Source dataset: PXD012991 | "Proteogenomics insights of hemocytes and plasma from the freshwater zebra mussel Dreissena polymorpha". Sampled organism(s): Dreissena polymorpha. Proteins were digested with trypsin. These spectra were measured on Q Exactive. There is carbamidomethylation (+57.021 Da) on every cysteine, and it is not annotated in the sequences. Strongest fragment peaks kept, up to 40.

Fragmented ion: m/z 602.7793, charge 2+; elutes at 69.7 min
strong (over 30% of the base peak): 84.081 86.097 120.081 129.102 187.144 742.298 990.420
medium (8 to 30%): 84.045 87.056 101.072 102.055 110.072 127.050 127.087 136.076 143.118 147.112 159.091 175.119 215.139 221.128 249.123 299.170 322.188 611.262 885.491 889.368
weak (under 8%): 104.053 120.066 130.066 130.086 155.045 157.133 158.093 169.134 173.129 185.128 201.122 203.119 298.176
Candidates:
1. TLTFMCEFR 99%
Modifications: only the fixed ones; Monoisotopic mass: 1203.5417 Da; Share of listed intensity explained: 62%; Bond coverage: 6 of 8; Protein: Complement component 1 Q subcomponent-binding protein, mitochondrial (DPMN_009224, A0A9D4MZ78); Taxon: Dreissena polymorpha; Residues the ladder does not order: T1-L2, C6-E7
Marked peaks: 84.045: immonium E-H2O, 86.097: immonium L/I, 102.055: immonium E, 104.053: immonium M, 120.081: immonium F, 158.093: y1-NH3, 175.119: y1, 187.144: a2, 215.139: b2, 221.128: int TF-CO, 249.123: int TF, 298.176: b3-H2O, 322.188: y2, 611.262: y4, 742.298: y5, 889.368: y6, 990.420: y7